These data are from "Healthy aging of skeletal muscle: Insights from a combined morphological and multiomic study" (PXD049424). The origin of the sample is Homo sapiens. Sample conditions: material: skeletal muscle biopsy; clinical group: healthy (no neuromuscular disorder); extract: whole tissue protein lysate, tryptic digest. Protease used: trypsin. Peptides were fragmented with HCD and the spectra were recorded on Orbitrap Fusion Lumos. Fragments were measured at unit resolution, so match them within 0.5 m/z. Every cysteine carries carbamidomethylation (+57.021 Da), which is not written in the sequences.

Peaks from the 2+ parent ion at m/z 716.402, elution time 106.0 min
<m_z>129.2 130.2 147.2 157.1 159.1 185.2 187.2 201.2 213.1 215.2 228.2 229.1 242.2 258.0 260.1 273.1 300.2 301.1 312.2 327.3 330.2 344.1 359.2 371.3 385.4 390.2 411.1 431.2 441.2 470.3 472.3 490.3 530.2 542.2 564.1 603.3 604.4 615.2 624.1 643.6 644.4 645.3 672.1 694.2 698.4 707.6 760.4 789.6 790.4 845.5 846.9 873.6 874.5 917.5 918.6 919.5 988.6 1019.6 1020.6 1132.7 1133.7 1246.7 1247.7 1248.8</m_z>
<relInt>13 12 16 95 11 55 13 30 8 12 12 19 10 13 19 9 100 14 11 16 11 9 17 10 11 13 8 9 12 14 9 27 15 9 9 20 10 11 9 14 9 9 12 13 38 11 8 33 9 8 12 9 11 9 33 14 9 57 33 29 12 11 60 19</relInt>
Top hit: ALDLTQ[Deamidated]WLMVLK (0.98)
Share of listed intensity explained: 61%
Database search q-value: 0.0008
Protein: Sarcoplasmic/endoplasmic reticulum calcium ATPase 1 (ATP2A1, O14983)
Residues: 961-972
Species: Homo sapiens
Order taken from the database: A1-L2
Peak annotations: 147.2 -> y1, 260.1 -> y2, 359.2 -> y3, 490.3 -> y4, 603.3 -> y5, 789.6 -> y6, 918.6 -> y7, 1019.6 -> y8, 1132.7 -> y9, 1247.7 -> y10, 185.2 -> b2, 300.2 -> b3, 643.6 -> b6, 129.2 -> y1-H2O, 242.2 -> y2-H2O, 472.3 -> y4-H2O, 157.1 -> a2, 385.4 -> a4, 707.6 -> precursor-H2O++, 159.1 -> imm W, 604.4 -> y5 isotope, 790.4 -> y6 isotope, 919.5 -> y7 isotope, 1020.6 -> y8 isotope, 1133.7 -> y9 isotope, 1248.8 -> y10 isotope